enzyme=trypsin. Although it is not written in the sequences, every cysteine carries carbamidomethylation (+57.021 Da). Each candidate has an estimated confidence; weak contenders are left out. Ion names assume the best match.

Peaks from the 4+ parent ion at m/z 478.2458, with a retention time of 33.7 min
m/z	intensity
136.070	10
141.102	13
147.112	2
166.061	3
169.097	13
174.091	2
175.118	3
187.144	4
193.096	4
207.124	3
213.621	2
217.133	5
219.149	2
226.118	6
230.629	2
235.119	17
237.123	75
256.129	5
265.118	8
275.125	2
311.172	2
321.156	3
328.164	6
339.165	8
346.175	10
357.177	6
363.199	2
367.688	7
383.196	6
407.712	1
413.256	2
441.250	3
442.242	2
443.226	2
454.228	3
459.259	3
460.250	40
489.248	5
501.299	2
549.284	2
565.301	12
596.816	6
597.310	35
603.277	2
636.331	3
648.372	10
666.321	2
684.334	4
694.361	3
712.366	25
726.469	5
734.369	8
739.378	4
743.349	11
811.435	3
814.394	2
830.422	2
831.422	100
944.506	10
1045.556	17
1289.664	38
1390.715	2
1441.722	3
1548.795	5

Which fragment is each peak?
175.118  y1+ +R
363.199  y3+ +TS
460.250  y4+ +P
230.629  y4++
597.310  y5+ +H
734.369  y6+ +H
367.688  y6++
831.422  y7+ +P
944.506  y8+ +L
1045.556  y9+ +T
596.816  y10++ +F
1289.664  y11+ +P
1390.715  y12+ +T
739.378  y13++ +S
1548.795  y14+ +A
549.284  y15+++ +P
265.118  b2+ +TY
346.175  y3-NH3+
442.242  y4-H2O+
443.226  y4-NH3+
814.394  y7-NH3+
636.331  y11-H2O++
603.277  b6-H2O+
237.123  a2+
141.102  internal-PA-CO
169.097  internal-PA
207.124  internal-PH-CO
235.119  internal-PH
256.129  internal-PAS
275.125  internal-HH
357.177  internal-PAST
454.228  internal-PASTP
459.259  internal-PFTL

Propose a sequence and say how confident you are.
TYPASTPFTLPHHPTSR, confident, 99%

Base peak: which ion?
Identity of m/z 831.422: y7+ - the last 7 residues (PHHPTSR), charge 1+.

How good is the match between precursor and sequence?
Calculation gives m/z 478.2443, hence an error of +3.1 ppm.

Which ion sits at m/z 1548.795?
That peak, m/z 1548.795, is y14+: the last 14 residues (ASTPFTLPHHPTSR), charge 1+.

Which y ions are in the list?
y1, y3, y4, y5, y6, y7, y8, y9, y10, y11, y12, y13, y14 and y15.